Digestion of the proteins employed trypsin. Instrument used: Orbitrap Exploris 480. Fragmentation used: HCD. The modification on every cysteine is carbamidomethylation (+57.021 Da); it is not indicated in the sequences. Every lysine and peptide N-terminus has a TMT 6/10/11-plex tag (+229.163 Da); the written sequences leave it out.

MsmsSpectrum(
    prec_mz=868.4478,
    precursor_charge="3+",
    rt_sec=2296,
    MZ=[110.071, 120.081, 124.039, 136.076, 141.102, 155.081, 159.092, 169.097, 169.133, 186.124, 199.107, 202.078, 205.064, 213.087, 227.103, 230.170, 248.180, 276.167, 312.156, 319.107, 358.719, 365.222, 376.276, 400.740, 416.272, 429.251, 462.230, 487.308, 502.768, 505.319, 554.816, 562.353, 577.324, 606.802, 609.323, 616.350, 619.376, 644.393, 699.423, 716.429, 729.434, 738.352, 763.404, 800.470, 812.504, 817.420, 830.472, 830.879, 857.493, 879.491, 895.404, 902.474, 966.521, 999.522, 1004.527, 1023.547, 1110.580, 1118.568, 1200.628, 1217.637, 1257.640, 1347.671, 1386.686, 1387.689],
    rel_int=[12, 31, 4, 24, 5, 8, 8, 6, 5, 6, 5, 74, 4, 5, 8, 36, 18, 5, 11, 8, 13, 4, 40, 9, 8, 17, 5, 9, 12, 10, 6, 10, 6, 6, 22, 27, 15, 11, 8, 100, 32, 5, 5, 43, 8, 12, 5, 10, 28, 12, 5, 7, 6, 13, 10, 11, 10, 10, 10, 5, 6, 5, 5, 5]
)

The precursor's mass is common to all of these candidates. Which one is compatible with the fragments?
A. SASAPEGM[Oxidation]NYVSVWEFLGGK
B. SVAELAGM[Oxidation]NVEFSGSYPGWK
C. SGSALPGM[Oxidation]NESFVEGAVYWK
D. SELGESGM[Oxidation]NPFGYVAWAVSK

Option B. b and y ions matched in the spectrum: 1 for A, 20 for B, 2 for C and 2 for D.

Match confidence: secure, 99%
Marked peaks: 716.43 y4 | 800.47 b6 | 376.28 y1 | 230.17 whole tag | 729.43 b5 | 120.08 imm F | 857.49 b7 | 616.35 b4 | 136.08 imm Y | 619.38 y3 | 358.72 y4++ | 879.49 y5 | 1023.55 y7 | 1004.53 b8 | 562.35 y2 | 1110.58 y8 | 1118.57 b9 | 487.31 b3 | 159.09 imm W | 155.08 internal-PG | 416.27 b2 | 319.11 internal-GM[Oxidation]N | 966.52 y6 | 1257.64 y9 | 1217.64 b10 | 1387.69 y10 M+1 | 1386.69 y10 | 205.06 internal-GM[Oxidation]